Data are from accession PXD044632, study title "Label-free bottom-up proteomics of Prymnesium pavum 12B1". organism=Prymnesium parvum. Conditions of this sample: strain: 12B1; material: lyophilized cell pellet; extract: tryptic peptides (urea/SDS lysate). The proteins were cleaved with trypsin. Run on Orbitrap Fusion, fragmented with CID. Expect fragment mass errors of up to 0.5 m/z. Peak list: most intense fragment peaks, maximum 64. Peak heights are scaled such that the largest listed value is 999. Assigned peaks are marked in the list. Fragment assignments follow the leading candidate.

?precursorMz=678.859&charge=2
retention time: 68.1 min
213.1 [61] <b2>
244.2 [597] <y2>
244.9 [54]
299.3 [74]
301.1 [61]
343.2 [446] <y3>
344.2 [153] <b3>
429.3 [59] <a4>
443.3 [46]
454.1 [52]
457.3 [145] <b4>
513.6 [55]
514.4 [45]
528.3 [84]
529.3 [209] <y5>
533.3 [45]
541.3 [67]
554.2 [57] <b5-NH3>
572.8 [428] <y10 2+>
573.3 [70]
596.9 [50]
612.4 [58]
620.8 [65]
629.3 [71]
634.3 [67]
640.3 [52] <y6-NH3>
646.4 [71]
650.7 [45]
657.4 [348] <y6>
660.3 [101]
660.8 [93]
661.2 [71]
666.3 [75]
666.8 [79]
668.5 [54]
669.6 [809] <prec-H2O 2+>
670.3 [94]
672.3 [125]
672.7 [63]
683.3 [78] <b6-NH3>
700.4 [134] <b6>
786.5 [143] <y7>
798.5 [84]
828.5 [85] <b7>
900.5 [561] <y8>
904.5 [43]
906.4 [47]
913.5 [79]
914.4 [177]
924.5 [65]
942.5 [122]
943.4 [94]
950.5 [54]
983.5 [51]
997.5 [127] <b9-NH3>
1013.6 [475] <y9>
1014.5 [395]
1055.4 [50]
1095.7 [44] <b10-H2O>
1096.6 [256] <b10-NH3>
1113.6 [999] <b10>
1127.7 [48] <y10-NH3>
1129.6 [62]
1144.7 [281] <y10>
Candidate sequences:
  VLMLNEQGEVPK: almost certain
Modifications: none | Molecular formula: C59H101N15O19S | Bonds covered: 8 of 11 | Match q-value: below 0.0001 | Protein: SecA DEAD-like N-terminal domain-containing protein (AB1Y20_003044, A0AB34J9Q0) | Location: 2337-2348 | Taxon: Prymnesium parvum